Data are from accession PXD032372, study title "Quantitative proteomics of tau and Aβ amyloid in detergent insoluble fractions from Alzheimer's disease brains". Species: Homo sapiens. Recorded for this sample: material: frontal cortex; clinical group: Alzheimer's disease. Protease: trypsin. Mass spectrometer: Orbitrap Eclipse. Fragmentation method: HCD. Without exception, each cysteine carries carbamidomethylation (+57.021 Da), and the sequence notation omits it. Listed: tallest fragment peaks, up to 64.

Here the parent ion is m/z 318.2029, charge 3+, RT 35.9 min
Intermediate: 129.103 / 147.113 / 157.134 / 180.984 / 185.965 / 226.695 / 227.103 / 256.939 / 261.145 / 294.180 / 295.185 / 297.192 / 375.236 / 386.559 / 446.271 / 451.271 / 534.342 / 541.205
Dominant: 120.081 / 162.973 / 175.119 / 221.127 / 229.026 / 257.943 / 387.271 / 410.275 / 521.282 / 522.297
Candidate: KPALPALSR (confidence 90%)
Precursor mass error: +0.3 ppm; Explained intensity: 15%; Cleavages seen: 5 of 8; Precursor neutral mass: 951.587 Da
Fragment ions: 175.12 is y1; 375.24 is y3; 446.27 is y4; 297.19 is b3; 410.28 is b4